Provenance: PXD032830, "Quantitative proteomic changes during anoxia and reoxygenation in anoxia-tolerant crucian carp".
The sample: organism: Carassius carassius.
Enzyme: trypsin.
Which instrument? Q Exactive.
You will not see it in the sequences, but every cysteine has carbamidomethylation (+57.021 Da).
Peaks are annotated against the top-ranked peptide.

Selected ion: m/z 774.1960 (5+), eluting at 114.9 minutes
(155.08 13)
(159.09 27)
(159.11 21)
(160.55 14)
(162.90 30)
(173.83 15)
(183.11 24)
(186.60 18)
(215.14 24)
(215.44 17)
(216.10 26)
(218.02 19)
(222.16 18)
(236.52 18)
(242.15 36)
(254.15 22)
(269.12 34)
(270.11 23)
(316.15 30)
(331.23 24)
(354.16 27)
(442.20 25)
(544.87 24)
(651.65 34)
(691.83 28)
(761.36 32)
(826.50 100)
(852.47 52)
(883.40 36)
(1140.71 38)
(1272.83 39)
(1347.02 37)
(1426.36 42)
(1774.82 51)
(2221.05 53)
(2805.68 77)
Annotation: 331.23 -> y3+, 826.50 -> y8+, 883.40 -> b7+, 442.20 -> b7++, 761.36 -> b13-H2O++, 242.15 -> int AVA
Possible peptides:
1. KVHEEEMQELQASLQASQVSVEMDVSKPDLAVALK - possible
Measured neutral mass: 3865.944 Da